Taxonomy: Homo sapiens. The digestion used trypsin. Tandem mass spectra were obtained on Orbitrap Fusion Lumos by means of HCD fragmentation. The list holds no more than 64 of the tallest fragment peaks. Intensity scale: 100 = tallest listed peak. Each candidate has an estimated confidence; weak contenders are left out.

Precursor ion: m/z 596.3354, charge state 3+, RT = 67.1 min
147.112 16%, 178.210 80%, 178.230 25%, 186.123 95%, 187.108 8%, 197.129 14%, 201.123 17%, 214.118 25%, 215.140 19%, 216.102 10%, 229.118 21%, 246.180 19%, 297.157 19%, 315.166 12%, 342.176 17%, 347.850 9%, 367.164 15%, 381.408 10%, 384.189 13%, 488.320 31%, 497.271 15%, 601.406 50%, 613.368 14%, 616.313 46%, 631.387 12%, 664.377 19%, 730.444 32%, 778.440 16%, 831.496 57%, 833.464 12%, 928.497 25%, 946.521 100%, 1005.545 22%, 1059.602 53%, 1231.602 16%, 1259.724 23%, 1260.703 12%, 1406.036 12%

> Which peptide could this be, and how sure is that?
NVQSVSIIDTELK(gg)VK (confidence 0.99)

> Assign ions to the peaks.
147.11 = y1, 186.12 = a2, 187.11 = int. SV, 201.12 = int. SI, 214.12 = b2, 229.12 = int. ID, 246.18 = y2, 297.16 = int. VQS-18, 315.17 = int. VQS, 342.18 = b3, 488.32 = y3, 601.41 = y4, 730.44 = y5, 778.44 = y13-18^2, 831.50 = y6, 928.50 = y7-18, 946.52 = y7, 1059.60 = y8, 1259.72 = y10

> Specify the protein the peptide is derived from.
Pachytene checkpoint protein 2 homolog (TRIP13, Q15645), residues 69 to 83.

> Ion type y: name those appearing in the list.
y1, y2, y3, y4, y5, y6, y7, y8 and y10.